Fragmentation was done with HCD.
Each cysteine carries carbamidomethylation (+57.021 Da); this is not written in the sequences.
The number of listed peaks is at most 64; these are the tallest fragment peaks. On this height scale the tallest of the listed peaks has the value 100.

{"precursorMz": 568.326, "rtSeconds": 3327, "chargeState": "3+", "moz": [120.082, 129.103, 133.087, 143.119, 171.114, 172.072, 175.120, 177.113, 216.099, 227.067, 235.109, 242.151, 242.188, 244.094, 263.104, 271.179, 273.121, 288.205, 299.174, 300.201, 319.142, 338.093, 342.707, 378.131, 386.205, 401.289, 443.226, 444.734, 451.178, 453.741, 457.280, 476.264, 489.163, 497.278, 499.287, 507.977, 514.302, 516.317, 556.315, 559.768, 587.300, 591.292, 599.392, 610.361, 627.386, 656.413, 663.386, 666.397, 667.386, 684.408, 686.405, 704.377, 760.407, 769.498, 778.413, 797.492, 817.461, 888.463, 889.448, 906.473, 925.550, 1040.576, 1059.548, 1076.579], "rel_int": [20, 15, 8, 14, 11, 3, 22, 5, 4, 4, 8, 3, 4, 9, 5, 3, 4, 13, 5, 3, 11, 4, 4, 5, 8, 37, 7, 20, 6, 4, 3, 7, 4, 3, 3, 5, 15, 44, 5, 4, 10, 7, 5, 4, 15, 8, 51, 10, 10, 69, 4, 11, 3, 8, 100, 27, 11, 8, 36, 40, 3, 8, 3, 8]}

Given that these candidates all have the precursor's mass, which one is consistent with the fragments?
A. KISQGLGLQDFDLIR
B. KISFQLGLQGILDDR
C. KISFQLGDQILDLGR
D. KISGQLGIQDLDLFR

KISQGLGLQDFDLIR, option A. Matched b and y ions by option: 18 for A, 2 for B, 2 for C and 14 for D.

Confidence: 99%
Assigned peaks: 120.082 imm(F), 143.119 int. GL-CO, 171.114 int. GL, 175.120 y1, 216.099 int. SQ, 235.109 int. DF-CO, 242.151 int. LQ, 242.188 b2, 244.094 int. QD, 263.104 int. DF, 271.179 y2-NH3, 273.121 int. SQG, 288.205 y2, 299.174 int. QGL, 342.707 b7^2, 378.131 int. DFD, 386.205 int. ISQG, 401.289 y3, 444.734 y7-H2O^2, 453.741 y7^2, 457.280 b4, 497.278 b5-NH3, 499.287 y4-NH3, 514.302 b5, 516.317 y4, 599.392 a6, 610.361 b6-NH3, 627.386 b6, 656.413 a7, 663.386 y5, 666.397 b7-H2O, 667.386 b7-NH3, 684.408 b7, 760.407 y6-H2O, 769.498 a8, 778.413 y6, 797.492 b8, 888.463 y7-H2O, 889.448 y7-NH3, 906.473 y7, 925.550 b9, 1040.576 b10, 1059.548 y9-NH3, 1076.579 y9